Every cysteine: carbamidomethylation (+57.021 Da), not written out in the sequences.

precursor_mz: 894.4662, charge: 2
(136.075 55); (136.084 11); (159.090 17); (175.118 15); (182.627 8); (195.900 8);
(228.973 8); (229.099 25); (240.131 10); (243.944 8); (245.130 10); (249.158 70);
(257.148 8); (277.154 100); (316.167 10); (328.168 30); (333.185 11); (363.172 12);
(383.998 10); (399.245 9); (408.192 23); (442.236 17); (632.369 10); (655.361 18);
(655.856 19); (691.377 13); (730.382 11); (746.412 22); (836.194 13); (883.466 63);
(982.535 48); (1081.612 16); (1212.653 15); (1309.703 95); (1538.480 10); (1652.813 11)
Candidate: YLMAPMVVHNSIVGTR, probability 0.99
Elemental formula: C79H130N22O21S2; Error: -2.5 ppm; Bonds covered: 11 of 15; From protein: Putative Surface antigen D15 (NITMOv2_0725, A0A0K2G862); Residues: 65-80; Residues the ladder does not order: Y1-L2, S11-V13, G14-T15
Assigned peaks: 136.075 = Y immonium | 175.118 = y1 | 229.099 = int. PM | 245.130 = int. LM | 249.158 = a2 | 277.154 = b2 | 316.167 = y3-NH3 | 328.168 = int. PMV | 333.185 = y3 | 408.192 = b3 | 442.236 = y8^2 | 632.369 = y6 | 655.361 = y12^2 | 746.412 = y7 | 883.466 = y8 | 982.535 = y9 | 1081.612 = y10 | 1212.653 = y11 | 1309.703 = y12

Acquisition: The sample derives from Nitrospira moscoviensis. Conditions of this sample: run type: fraction series; strain: M-1; genome: NZ_CP011801.1; material: cells; medium: NOB mineral salts medium with nitrite; setting: membrane bioreactor, steady state; extract: soluble protein fraction, high pH reversed-phase fractionated; fraction: high pH fraction 8. The sample was digested using trypsin. Note that the instrument was Q Exactive.